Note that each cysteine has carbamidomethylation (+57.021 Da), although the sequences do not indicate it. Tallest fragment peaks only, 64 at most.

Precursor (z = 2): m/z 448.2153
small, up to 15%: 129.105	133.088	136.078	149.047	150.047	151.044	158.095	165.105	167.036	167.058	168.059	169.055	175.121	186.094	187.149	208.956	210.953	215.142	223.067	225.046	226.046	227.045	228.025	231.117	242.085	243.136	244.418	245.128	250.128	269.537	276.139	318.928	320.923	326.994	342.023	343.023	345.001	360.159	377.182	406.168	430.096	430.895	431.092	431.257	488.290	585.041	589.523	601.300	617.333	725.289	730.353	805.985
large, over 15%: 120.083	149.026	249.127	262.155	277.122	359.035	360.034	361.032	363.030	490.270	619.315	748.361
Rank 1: FQ(deam)ELDSR 99%
Mods: deamidation on Q2; Formula: C38H58N10O15; Share of listed intensity explained: 49%; Residues the ladder does not order: none
Peak assignments:
  120.083 Imm-F
  158.095 y1-NH3
  175.121 y1
  215.142 int EL-CO
  243.136 int EL
  245.128 y2-NH3
  249.127 a2
  262.155 y2
  277.122 b2
  360.159 y3-NH3
  377.182 y3
  406.168 b3
  490.270 y4
  601.300 y5-H2O
  619.315 y5
  730.353 y6-H2O
  748.361 y6

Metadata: Biological source: Homo sapiens. Proteolysis was carried out with trypsin. Tandem mass spectra were obtained by HCD.